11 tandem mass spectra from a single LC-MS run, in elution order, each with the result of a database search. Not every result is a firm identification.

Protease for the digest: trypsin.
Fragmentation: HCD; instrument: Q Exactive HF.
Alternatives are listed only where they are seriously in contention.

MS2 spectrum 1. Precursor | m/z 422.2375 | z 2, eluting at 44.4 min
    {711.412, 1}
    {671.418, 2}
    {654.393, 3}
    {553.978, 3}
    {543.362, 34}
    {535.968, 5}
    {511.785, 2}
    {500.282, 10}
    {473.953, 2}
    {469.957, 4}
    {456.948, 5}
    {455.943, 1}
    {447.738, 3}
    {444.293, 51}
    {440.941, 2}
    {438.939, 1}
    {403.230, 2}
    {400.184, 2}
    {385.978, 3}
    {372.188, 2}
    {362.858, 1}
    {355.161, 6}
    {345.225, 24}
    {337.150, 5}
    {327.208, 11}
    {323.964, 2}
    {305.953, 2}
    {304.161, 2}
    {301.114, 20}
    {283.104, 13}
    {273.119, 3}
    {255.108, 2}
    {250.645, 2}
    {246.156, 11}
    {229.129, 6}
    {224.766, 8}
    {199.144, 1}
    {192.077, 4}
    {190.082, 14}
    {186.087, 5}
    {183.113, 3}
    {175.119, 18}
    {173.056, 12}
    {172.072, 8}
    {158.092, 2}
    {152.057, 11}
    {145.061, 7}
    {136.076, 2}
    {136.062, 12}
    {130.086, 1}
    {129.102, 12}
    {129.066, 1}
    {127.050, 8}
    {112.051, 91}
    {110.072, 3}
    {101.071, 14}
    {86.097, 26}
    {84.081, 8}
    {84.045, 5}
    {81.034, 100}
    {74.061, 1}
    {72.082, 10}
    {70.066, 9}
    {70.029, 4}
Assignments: 175.119 (y1+ +R) | 246.156 (y2+ +A) | 345.225 (y3+ +V) | 444.293 (y4+ +V) | 543.362 (y5+ +V) | 671.418 (y6+ +Q) | 173.056 (b2+ +N[Deamidated]G) | 301.114 (b3+ +Q) | 400.184 (b4+ +V) | 158.092 (y1-NH3+) | 229.129 (y2-NH3+) | 654.393 (y6-NH3+) | 711.412 (y7-NH3+) | 283.104 (b3-H2O+) | 145.061 (a2+) | 273.119 (a3+) | 372.188 (a4+) | 72.082 (imm V) | 84.045 (imm Q-NH3) | 101.071 (imm Q)
Best match: N[Deamidated]GQVVVAR (99%)
Monoisotopic mass: 842.4610 Da
Matched intensity: 37%

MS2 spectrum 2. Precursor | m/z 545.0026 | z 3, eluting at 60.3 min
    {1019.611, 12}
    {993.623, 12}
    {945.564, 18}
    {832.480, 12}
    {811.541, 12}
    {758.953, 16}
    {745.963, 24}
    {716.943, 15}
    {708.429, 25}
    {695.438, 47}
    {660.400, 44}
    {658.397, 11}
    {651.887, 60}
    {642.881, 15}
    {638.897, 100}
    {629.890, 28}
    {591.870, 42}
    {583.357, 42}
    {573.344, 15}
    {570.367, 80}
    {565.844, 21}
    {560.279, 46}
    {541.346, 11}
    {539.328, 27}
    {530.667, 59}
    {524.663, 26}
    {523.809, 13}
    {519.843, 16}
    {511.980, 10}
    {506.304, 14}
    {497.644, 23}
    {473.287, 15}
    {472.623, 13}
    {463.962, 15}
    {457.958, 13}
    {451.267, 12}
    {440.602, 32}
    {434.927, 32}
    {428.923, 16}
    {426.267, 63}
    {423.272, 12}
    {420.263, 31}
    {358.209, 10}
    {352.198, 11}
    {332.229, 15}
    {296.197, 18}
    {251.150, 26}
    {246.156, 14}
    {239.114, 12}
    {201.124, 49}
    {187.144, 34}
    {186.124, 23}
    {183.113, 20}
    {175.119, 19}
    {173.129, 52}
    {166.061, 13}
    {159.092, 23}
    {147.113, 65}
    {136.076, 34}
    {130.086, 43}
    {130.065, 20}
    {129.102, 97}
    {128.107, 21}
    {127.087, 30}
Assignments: 147.113 (y1+ +K) | 541.346 (y10++) | 591.870 (y11++ +T) | 660.400 (y12++ +H) | 440.602 (y12+++) | 716.943 (y13++ +I) | 511.980 (y14+++ +T) | 201.124 (b2+ +VT) | 451.267 (b4+ +IH) | 523.809 (b10++) | 573.344 (b11++ +V) | 629.890 (b12++ +I) | 658.397 (b13++ +G) | 129.102 (y1-H2O+) | 130.086 (y1-NH3+) | 358.209 (y3-NH3+) | 570.367 (y5-NH3+) | 993.623 (y9-NH3+) | 583.357 (y11-NH3++) | 651.887 (y12-NH3++) | 708.429 (y13-NH3++) | 758.953 (y14-NH3++) | 183.113 (b2-H2O+) | 296.197 (b3-H2O+) | 173.129 (a2+) | 423.272 (a4+) | 539.328 (prec-NH3+++) | 352.198 (int. TIH)
Best match: VTIHTARPGIVIGK[Carbamyl]K (80%) or something unlisted (20%)

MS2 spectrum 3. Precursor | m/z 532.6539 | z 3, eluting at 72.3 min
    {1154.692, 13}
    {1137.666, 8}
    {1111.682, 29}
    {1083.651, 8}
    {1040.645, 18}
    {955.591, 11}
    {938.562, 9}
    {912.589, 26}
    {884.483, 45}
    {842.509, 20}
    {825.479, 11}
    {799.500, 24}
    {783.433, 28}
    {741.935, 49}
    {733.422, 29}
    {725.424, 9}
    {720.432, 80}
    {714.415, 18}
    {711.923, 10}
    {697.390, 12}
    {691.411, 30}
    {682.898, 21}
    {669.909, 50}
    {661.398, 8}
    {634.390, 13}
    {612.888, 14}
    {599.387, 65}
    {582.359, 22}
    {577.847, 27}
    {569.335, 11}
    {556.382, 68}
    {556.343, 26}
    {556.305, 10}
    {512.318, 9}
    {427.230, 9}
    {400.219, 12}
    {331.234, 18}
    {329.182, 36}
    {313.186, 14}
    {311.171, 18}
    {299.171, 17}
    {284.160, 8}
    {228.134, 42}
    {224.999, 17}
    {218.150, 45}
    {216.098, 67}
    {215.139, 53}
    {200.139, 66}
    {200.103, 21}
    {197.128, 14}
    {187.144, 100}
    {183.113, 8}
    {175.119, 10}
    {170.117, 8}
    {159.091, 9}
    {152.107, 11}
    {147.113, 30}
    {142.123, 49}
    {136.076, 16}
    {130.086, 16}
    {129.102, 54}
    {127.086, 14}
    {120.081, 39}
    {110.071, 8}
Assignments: 147.113 (y1+ +K) | 218.150 (y2+ +A) | 331.234 (y3+ +I) | 599.387 (y5+ +PK[Carbamyl]) | 714.415 (y6+ +D) | 842.509 (y7+ +K) | 955.591 (y8+ +L) | 1083.651 (y9+ +Q) | 1154.692 (y10+ +A) | 577.847 (y10++) | 634.390 (y11++ +L) | 691.411 (y12++ +N) | 741.935 (y13++ +T) | 215.139 (b2+ +IT) | 329.182 (b3+ +N) | 725.424 (b13++) | 129.102 (y1-H2O+) | 130.086 (y1-NH3+) | 200.139 (y2-H2O+) | 582.359 (y5-NH3+) | 697.390 (y6-NH3+) | 825.479 (y7-NH3+) | 938.562 (y8-NH3+) | 1137.666 (y10-NH3+) | 569.335 (y10-NH3++) | 682.898 (y12-NH3++) | 733.422 (y13-NH3++) | 197.128 (b2-H2O+) | 311.171 (b3-H2O+) | 187.144 (a2+) | 200.103 (int. AQ) | 216.098 (int. TN) | 228.134 (int. NL) | 299.171 (int. NLA) | 313.186 (int. LAQ) | 400.219 (int. TNLA) | 427.230 (int. NLAQ)
Best match: ITNLAQLKDPK[Carbamyl]IAK (85%) or something unlisted (15%)
Monoisotopic mass: 1594.9406 Da
Matched intensity: 61%

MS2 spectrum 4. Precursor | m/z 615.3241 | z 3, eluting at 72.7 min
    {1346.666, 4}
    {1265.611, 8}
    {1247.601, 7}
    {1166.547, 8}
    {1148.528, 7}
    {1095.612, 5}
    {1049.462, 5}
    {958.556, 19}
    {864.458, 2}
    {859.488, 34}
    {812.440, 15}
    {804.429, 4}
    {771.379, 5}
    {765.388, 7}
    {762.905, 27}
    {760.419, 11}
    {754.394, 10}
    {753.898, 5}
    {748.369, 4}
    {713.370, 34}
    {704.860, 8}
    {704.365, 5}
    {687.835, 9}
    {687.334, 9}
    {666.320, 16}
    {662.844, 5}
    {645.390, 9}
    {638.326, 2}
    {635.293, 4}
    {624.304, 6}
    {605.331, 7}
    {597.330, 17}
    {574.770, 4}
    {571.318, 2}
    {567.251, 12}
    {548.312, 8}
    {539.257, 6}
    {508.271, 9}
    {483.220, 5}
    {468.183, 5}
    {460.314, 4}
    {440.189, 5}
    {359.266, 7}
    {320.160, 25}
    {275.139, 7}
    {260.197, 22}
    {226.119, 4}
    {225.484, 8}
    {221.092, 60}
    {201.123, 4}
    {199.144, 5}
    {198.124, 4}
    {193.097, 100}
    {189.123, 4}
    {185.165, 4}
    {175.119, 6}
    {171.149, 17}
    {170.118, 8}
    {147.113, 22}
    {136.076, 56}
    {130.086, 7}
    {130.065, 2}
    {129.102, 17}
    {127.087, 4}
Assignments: 147.113 (y1+ +K) | 260.197 (y2+ +I) | 359.266 (y3+ +V) | 460.314 (y4+ +T) | 645.390 (y6+ +NA) | 760.419 (y7+ +D) | 859.488 (y8+ +V) | 958.556 (y9+ +V) | 1095.612 (y10+ +H) | 548.312 (y10++) | 605.331 (y11++ +N) | 662.844 (y12++ +N[Deamidated]) | 713.370 (y13++ +T) | 762.905 (y14++ +V) | 812.440 (y15++ +V) | 221.092 (b2+ +GY) | 320.160 (b3+ +V) | 129.102 (y1-H2O+) | 130.086 (y1-NH3+) | 704.365 (y13-H2O++) | 704.860 (y13-NH3++) | 753.898 (y14-H2O++) | 754.394 (y14-NH3++) | 193.097 (a2+) | 171.149 (int. VV-CO) | 199.144 (int. VV) | 201.123 (int. VT) | 468.183 (int. TN[Deamidated]NH) | 136.076 (imm Y)
Best match: GYVVTN[Deamidated]NHVVDNATVIK (90%) or GYVVTNN[Deamidated]HVVDNATVIK (10%)
Monoisotopic mass: 1842.9476 Da
Matched intensity: 72%

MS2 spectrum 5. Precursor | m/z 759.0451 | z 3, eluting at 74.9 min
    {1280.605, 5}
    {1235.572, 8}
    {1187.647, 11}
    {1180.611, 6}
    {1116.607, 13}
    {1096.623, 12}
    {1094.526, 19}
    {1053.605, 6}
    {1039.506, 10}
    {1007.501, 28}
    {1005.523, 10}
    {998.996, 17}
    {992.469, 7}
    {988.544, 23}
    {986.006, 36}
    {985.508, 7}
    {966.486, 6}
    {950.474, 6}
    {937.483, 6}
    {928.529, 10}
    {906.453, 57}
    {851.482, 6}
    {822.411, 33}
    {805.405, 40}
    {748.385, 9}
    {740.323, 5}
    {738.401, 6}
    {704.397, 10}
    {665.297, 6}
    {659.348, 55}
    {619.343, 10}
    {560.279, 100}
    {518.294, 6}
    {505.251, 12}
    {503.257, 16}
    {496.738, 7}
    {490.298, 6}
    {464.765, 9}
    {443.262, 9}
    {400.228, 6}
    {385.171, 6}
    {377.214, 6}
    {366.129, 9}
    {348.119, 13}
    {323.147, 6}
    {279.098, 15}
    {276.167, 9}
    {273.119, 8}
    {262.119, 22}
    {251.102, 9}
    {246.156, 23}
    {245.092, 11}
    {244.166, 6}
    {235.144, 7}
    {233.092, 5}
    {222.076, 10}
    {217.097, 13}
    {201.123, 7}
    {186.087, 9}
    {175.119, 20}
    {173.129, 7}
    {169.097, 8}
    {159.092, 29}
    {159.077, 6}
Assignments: 175.119 (y1+ +R) | 276.167 (y2+ +T) | 377.214 (y3+ +T) | 490.298 (y4+ +L) | 619.343 (y5+ +E) | 748.385 (y6+ +E) | 805.405 (y7+ +G) | 906.453 (y8+ +T) | 1005.523 (y9+ +V) | 1235.572 (y11+ +DD) | 1007.501 (y18++) | 262.119 (b2+ +FN) | 950.474 (y17-NH3++) | 998.996 (y18-NH3++) | 245.092 (b2-NH3+)
Best match: FNPPKVEGK[Carbamyl]DDVTGEELTTR (55%) or FNPPK[Carbamyl]VEGKDDVTGEELTTR (30%)

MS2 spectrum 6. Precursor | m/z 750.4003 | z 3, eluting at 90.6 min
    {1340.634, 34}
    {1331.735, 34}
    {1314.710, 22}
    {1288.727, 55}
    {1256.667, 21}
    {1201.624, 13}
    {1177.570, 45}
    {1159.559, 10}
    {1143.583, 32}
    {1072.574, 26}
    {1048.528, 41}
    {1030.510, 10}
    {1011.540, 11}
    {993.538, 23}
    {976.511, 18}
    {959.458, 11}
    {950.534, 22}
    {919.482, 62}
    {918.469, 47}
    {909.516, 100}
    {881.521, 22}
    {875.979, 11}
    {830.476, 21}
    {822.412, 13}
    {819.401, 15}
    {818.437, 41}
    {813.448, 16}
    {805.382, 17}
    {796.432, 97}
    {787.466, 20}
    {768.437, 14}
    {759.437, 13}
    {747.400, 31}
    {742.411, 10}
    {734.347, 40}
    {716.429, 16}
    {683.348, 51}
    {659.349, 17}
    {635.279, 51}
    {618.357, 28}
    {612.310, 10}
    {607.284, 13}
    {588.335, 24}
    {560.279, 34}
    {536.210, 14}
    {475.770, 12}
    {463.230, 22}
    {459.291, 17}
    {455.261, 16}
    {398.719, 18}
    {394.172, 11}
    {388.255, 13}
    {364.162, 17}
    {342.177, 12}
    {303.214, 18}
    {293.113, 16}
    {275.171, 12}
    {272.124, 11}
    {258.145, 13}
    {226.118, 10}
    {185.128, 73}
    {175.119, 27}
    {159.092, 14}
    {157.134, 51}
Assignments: 275.171 (y2+ +QK) | 388.255 (y3+ +L) | 459.291 (y4+ +A) | 588.335 (y5+ +E) | 759.437 (y6+ +K[Carbamyl]) | 830.476 (y7+ +A) | 993.538 (y8+ +Y) | 1331.735 (y12+) | 185.128 (b2+ +LA) | 819.401 (b8+) | 918.469 (b9+ +V) | 1143.583 (b12+ +PAG) | 1256.667 (b13+ +I) | 258.145 (y2-NH3+) | 742.411 (y6-NH3+) | 813.448 (y7-NH3+) | 976.511 (y8-NH3+) | 1314.710 (y12-NH3+) | 157.134 (a2+) | 226.118 (int. PAG) | 272.124 (int. VGD) | 364.162 (int. PEH) | 463.230 (int. PEHV) | 560.279 (int. PEHVP)
Best match: LAVGDPEHVPAGIYAK[Carbamyl]EALQK (90%)
Monoisotopic mass: 2248.1852 Da
Matched intensity: 34%

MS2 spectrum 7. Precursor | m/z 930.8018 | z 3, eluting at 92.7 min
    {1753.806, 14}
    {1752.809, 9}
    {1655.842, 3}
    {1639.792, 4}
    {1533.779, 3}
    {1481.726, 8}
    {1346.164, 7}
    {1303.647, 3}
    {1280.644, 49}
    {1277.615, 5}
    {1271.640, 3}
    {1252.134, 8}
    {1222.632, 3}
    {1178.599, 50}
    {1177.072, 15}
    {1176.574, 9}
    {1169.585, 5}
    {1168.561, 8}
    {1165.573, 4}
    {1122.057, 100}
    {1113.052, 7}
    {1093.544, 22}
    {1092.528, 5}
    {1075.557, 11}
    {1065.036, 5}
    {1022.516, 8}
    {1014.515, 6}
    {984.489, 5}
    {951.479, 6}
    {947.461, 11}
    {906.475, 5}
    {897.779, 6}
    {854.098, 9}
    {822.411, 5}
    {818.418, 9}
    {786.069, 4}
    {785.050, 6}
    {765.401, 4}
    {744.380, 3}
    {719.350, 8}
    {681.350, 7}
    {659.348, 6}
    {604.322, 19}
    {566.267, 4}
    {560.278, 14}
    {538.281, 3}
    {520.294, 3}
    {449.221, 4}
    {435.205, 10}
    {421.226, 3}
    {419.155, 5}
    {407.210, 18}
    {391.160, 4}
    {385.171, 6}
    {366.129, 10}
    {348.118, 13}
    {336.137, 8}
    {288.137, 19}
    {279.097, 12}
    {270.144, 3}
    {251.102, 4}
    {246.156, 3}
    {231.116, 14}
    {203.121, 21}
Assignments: none
Best match: not identified

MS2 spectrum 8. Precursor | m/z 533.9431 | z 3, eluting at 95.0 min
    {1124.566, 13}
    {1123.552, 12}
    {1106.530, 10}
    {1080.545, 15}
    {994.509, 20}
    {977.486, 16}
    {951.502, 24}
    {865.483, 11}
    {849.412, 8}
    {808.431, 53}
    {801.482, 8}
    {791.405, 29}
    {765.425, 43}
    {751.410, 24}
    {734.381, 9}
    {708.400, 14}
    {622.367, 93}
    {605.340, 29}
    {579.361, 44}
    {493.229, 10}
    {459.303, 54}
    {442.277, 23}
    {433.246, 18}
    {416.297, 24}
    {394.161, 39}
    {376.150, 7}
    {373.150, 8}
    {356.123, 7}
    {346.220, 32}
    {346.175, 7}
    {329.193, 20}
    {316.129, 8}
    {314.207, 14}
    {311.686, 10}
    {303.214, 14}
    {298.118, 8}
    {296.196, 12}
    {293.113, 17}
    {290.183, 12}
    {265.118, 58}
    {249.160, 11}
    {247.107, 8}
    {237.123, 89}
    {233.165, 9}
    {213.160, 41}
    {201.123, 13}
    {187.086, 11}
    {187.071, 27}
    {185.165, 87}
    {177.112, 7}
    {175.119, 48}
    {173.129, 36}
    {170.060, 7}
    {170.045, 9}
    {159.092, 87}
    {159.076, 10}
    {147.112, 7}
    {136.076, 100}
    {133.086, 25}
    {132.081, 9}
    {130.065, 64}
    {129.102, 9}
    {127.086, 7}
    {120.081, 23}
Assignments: 175.119 (y1+ +R) | 346.220 (y2+ +K[Carbamyl]) | 459.303 (y3+ +L) | 622.367 (y4+ +Y) | 311.686 (y4++) | 751.410 (y5+ +E) | 808.431 (y6+ +G) | 994.509 (y7+ +W) | 1123.552 (y8+ +E) | 213.160 (b2+ +IV) | 314.207 (b3+ +T) | 849.412 (b7+) | 329.193 (y2-NH3+) | 442.277 (y3-NH3+) | 605.340 (y4-NH3+) | 734.381 (y5-NH3+) | 791.405 (y6-NH3+) | 977.486 (y7-NH3+) | 1106.530 (y8-NH3+) | 296.196 (b3-H2O+) | 185.165 (a2+) | 159.076 (int. GE-CO) | 173.129 (int. VT-CO) | 187.071 (int. GE) | 201.123 (int. VT) | 237.123 (int. TY-CO) | 247.107 (int. TY-H2O) | 265.118 (int. TY) | 293.113 (int. YE) | 298.118 (int. EW-H2O) | 316.129 (int. EW) | 373.150 (int. EWG) | 376.150 (int. TYE-H2O) | 394.161 (int. TYE) | 493.229 (int. VTYE) | 136.076 (imm Y) | 159.092 (imm W)
Best match: IVTYEWGEYLK[Carbamyl]R (90%)
Monoisotopic mass: 1598.8093 Da
Matched intensity: 72%

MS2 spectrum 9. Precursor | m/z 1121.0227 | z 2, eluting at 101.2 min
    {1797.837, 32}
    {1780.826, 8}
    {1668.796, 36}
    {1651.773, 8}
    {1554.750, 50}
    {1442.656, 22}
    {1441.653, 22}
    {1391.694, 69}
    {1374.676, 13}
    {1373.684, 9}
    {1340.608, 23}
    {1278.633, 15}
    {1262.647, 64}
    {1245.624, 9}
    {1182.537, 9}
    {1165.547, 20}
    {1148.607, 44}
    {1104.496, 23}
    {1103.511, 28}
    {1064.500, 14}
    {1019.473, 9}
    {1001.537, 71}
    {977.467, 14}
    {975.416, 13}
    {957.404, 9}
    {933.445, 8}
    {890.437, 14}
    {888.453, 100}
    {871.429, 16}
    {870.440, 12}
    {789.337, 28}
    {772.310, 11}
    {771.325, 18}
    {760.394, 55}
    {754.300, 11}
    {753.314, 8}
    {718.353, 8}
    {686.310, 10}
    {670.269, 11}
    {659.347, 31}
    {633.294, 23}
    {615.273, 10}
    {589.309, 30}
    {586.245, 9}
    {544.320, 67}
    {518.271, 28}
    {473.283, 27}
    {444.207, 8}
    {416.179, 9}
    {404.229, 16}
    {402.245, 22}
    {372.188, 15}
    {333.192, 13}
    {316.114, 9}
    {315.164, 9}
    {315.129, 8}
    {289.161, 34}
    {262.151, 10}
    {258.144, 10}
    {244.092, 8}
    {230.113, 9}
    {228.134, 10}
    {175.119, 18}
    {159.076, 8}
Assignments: 175.119 (y1+ +R) | 289.161 (y2+ +N) | 402.245 (y3+ +I) | 473.283 (y4+ +A) | 544.320 (y5+ +A) | 659.347 (y6+ +D) | 760.394 (y7+ +T) | 888.453 (y8+ +Q) | 1001.537 (y9+ +I) | 1148.607 (y10+ +F) | 1262.647 (y11+ +N) | 1391.694 (y12+ +E) | 1554.750 (y13+ +Y) | 1668.796 (y14+ +N) | 1797.837 (y15+ +E) | 258.144 (b3+ +SGL) | 444.207 (b5+ +N[Deamidated]A) | 870.440 (y8-H2O+) | 871.429 (y8-NH3+) | 1245.624 (y11-NH3+) | 1373.684 (y12-H2O+) | 1651.773 (y14-NH3+) | 1780.826 (y15-NH3+) | 670.269 (b7-NH3+) | 228.134 (int. IN) | 230.113 (int. QT) | 244.092 (int. EN) | 315.129 (int. AEN) | 316.114 (int. N[Deamidated]AE) | 416.179 (int. QTDA) | 1374.676 (y12-H2O+ iso1)
Best match: SGLN[Deamidated]AENYENFIQTDAAINR (55%) or something unlisted (45%)

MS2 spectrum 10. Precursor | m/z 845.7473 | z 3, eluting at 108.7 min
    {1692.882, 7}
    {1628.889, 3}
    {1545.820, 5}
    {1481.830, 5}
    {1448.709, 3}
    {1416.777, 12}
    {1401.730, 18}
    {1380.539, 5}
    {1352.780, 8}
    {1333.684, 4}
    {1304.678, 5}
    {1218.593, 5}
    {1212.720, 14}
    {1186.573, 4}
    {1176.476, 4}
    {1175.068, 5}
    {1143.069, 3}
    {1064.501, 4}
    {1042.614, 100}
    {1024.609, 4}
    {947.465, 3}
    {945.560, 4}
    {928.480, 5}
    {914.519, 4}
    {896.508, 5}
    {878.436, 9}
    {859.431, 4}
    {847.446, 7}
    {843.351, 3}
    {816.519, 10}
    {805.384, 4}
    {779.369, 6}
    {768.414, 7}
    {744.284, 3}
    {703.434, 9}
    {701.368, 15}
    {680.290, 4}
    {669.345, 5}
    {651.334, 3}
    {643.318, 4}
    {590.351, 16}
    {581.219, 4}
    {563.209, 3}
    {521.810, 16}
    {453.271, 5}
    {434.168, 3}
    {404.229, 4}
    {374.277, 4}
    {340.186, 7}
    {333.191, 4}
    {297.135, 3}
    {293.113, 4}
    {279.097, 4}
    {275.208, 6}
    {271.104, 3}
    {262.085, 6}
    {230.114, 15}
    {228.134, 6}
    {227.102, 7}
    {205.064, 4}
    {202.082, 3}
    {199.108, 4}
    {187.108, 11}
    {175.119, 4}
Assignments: none
Best match: no peptide assigned

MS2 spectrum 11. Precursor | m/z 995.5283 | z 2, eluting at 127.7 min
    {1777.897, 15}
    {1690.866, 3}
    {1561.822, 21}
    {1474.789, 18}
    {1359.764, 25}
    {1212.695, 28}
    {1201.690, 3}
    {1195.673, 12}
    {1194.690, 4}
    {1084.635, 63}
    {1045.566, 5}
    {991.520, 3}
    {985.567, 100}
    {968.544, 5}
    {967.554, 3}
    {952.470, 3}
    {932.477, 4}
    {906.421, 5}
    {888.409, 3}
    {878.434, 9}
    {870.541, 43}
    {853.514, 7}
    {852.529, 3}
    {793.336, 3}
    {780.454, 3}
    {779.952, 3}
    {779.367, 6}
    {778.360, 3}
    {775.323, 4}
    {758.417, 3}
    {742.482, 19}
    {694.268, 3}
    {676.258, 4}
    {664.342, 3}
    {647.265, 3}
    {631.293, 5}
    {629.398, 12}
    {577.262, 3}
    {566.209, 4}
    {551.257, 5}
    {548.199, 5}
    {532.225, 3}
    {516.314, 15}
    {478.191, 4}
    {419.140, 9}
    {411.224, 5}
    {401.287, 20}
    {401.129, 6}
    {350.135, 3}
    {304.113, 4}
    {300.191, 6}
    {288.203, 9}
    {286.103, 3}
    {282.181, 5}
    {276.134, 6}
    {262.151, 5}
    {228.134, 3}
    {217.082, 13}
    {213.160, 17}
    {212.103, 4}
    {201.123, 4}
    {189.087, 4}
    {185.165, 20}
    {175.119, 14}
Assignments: 175.119 (y1+ +R) | 288.203 (y2+ +L) | 401.287 (y3+ +I) | 516.314 (y4+ +D) | 629.398 (y5+ +L) | 742.482 (y6+ +L) | 870.541 (y7+ +Q) | 985.567 (y8+ +N[Deamidated]) | 1084.635 (y9+ +V) | 1212.695 (y10+ +Q) | 1359.764 (y11+ +F) | 1474.789 (y12+ +D) | 1561.822 (y13+ +S) | 1690.866 (y14+ +E) | 1777.897 (y15+ +S) | 213.160 (b2+ +VL) | 300.191 (b3+ +S) | 631.293 (b6+ +ESD) | 778.360 (b7+ +F) | 906.421 (b8+ +Q) | 852.529 (y7-H2O+) | 853.514 (y7-NH3+) | 967.554 (y8-H2O+) | 968.544 (y8-NH3+) | 1194.690 (y10-H2O+) | 1195.673 (y10-NH3+) | 282.181 (b3-H2O+) | 411.224 (b4-H2O+) | 888.409 (b8-H2O+) | 185.165 (a2+) | 189.087 (int. SE-CO) | 201.123 (int. LS) | 217.082 (int. SE) | 228.134 (int. QV) | 276.134 (int. FQ) | 286.103 (int. SES-H2O) | 304.113 (int. SES) | 350.135 (int. SDF) | 419.140 (int. SESD) | 478.191 (int. SDFQ)
Best match: VLSESDFQVN[Deamidated]QLLDILR (99%)
Monoisotopic mass: 1989.0419 Da
Matched intensity: 85%